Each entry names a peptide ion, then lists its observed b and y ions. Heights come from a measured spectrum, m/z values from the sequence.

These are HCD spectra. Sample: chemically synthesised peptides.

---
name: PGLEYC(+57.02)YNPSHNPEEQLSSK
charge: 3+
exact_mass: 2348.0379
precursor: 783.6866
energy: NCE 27
moz: [147.113, 155.081, 234.145, 268.166, 321.177, 397.208, 434.261, 459.232, 516.254, 560.271, 562.320, 584.783, 628.299, 659.780, 676.826, 691.362, 716.801, 720.302, 733.847, 765.328, 815.379, 820.405, 829.849, 883.365, 894.370, 895.394, 917.457, 958.399, 976.926, 997.408, 1014.941, 1031.500, 1041.447, 1058.458, 1097.989, 1126.500, 1168.559, 1181.493, 1255.591, 1318.552, 1352.644, 1432.595, 1466.687, 1629.750]
RelativeIntensity: [10, 61, 21, 46, 29, 63, 11, 12, 5, 19, 9, 28, 3, 25, 61, 9, 90, 14, 20, 3, 21, 5, 8, 8, 10, 47, 100, 16, 78, 21, 4, 42, 42, 3, 25, 55, 14, 11, 4, 3, 16, 3, 3, 1]
assignment: ["y1", "b2", "y2", "b3", "y3", "b4", "y4", "y8^2", "y9^2", "b5", "y5", "y10^2", "y11^2", "b11^2", "y12^2", "y6", "b12^2", "b6", "y13^2", "b13^2", "y14^2", "y7", "b14^2", "b7", "b15^2", "y15^2", "y8", "b16^2", "y16^2", "b8", "b17^2", "y9", "y17^2", "b18^2", "y18^2", "y19^2", "y10", "b10", "y11", "b11", "y12", "b12", "y13", "y14"]

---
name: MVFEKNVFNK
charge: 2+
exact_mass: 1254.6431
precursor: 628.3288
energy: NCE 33
moz: [147.113, 231.116, 261.156, 375.219, 378.185, 408.224, 439.740, 507.227, 507.293, 513.274, 562.809, 621.336, 635.322, 749.430, 848.433, 878.473, 995.502, 1025.542, 1109.545, 1124.610]
RelativeIntensity: [25, 74, 39, 6, 15, 30, 3, 5, 14, 62, 25, 37, 5, 47, 13, 43, 5, 100, 2, 14]
assignment: ["y1", "b2", "y2", "y6^2", "b3", "y3", "y7^2", "b4", "y4", "y8^2", "y9^2", "y5", "b5", "y6", "b7", "y7", "b8", "y8", "b9", "y9"]

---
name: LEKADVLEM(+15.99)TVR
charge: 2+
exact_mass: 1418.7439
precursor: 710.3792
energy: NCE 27
moz: [175.119, 243.134, 371.229, 375.235, 442.266, 522.270, 589.316, 651.313, 653.837, 656.361, 764.397, 769.445, 863.466, 978.492, 1049.530, 1177.625]
RelativeIntensity: [8, 9, 8, 3, 22, 9, 100, 18, 17, 29, 35, 9, 19, 40, 53, 12]
assignment: ["y1", "b2", "b3", "y3", "b4", "y4", "y10^2", "y5", "y11^2", "b6", "y6", "b7", "y7", "y8", "y9", "y10"]

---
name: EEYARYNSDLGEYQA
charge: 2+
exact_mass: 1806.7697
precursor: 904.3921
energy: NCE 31
moz: [218.114, 259.092, 381.177, 422.156, 493.193, 564.733, 567.241, 621.275, 649.294, 649.786, 680.325, 714.307, 795.352, 795.839, 812.357, 926.400, 996.427, 1013.432, 1128.459, 1241.543, 1298.565, 1315.591, 1386.628, 1427.607, 1549.692, 1590.671]
RelativeIntensity: [44, 17, 29, 3, 2, 10, 3, 5, 15, 12, 3, 10, 4, 3, 6, 16, 2, 8, 70, 37, 29, 4, 3, 100, 1, 25]
assignment: ["y2", "b2", "y3", "b3", "b4", "b9^2", "y5", "b10^2", "b5", "b11^2", "y6", "b12^2", "y7", "b13^2", "b6", "b7", "y9", "b8", "b9", "b10", "b11", "y11", "y12", "b12", "y13", "b13"]

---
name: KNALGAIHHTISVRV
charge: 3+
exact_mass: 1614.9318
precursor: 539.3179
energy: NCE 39
moz: [118.086, 243.145, 274.187, 314.182, 373.256, 406.243, 460.288, 474.772, 522.291, 531.314, 555.325, 573.372, 595.344, 651.886, 668.409, 674.420, 687.404, 744.426, 805.468, 811.478, 948.537, 1189.680]
RelativeIntensity: [68, 15, 13, 8, 9, 31, 26, 33, 5, 6, 14, 38, 21, 14, 15, 100, 15, 15, 25, 92, 46, 16]
assignment: ["y1", "b2", "y2", "b3", "y3", "y7^2", "y4", "y8^2", "b10^2", "y9^2", "b6", "y5", "y11^2", "y12^2", "b7", "y6", "y13^2", "y14^2", "b8", "y7", "y8", "y11"]

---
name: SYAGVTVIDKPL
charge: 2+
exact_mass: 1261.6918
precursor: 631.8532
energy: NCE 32
moz: [229.155, 251.103, 322.140, 357.250, 379.161, 393.242, 472.277, 478.230, 579.277, 585.361, 678.346, 684.429, 785.477, 791.430, 884.545, 941.567, 1012.604]
RelativeIntensity: [78, 100, 26, 23, 39, 1, 25, 11, 5, 34, 2, 19, 47, 1, 6, 22, 27]
assignment: ["y2", "b2", "b3", "y3", "b4", "y7^2", "y4", "b5", "b6", "y5", "b7", "y6", "y7", "b8", "y8", "y9", "y10"]

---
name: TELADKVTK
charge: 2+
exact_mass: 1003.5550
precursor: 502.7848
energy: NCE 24
moz: [147.113, 231.098, 248.160, 331.198, 344.182, 347.229, 387.740, 415.219, 429.732, 452.261, 475.324, 530.246, 590.351, 658.341, 661.388, 757.409, 774.472, 858.457, 903.515]
RelativeIntensity: [9, 100, 8, 1, 19, 3, 41, 4, 1, 14, 13, 7, 15, 2, 47, 6, 95, 7, 3]
assignment: ["y1", "b2", "y2", "y6^2", "b3", "y3", "y7^2", "b4", "b8^2", "y8^2", "y4", "b5", "y5", "b6", "y6", "b7", "y7", "b8", "y8"]

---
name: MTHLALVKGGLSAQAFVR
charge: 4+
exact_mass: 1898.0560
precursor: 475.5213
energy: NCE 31
moz: [175.119, 211.132, 233.095, 246.650, 274.187, 310.679, 370.154, 421.256, 476.276, 483.238, 492.293, 504.787, 554.276, 561.329, 604.845, 620.352, 640.363, 667.360, 691.389, 704.392, 766.428, 778.421, 813.445, 894.523]
RelativeIntensity: [27, 4, 1, 1, 21, 1, 22, 57, 8, 15, 100, 3, 20, 5, 8, 25, 6, 27, 3, 3, 26, 1, 4, 1]
assignment: ["y1", "y3^2", "b2", "y4^2", "y2", "y5^2", "b3", "y3", "b9^2", "b4", "y4", "b10^2", "b5", "b11^2", "b12^2", "y5", "b13^2", "b6", "y6", "b14^2", "b7", "y7", "b16^2", "b8"]